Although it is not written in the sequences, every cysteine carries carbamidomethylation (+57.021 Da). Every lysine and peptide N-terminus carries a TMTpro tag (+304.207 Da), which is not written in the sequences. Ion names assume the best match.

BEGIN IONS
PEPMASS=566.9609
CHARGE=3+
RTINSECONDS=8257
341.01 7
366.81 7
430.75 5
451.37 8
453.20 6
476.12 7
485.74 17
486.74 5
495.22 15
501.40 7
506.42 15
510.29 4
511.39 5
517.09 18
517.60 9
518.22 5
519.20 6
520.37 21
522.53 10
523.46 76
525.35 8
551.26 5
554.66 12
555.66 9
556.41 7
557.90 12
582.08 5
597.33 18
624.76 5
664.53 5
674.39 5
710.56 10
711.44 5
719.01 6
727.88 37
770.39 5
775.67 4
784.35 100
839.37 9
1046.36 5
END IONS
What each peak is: b12²⁺ (784.35), b8²⁺ or b12³⁺ (523.46), b11²⁺ (727.88), b3 (520.37), b9²⁺ (597.33), y4 (506.42), b7²⁺ (495.22), y6 (710.56), y7 (839.37), b11-H2O²⁺ (719.01), b6²⁺ (430.75), y6+i (711.44)
Suggested sequence: AGSPDQEGFFNLL
Posterior probability: 90%
Next best: -
Modifications: only the fixed ones | Calculated mass: 1697.8585 Da | Matched intensity: 60% | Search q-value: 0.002 | From protein: Purkinje cell protein 2 (Pcp2, P12660) | Residues: 2-14 | Protein's organism: Mus musculus | Termini: one end was not made by the enzyme | Residues whose order the peaks leave open: A1-S3, P4-Q6, G8-F9, F10-N11

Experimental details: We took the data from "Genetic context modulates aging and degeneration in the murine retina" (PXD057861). Sample from Mus musculus. The peptides result from digestion with trypsin. Fragment spectra were generated by CID and measured on Orbitrap Eclipse. Low-resolution MS/MS; allow 0.5 m/z on fragment masses.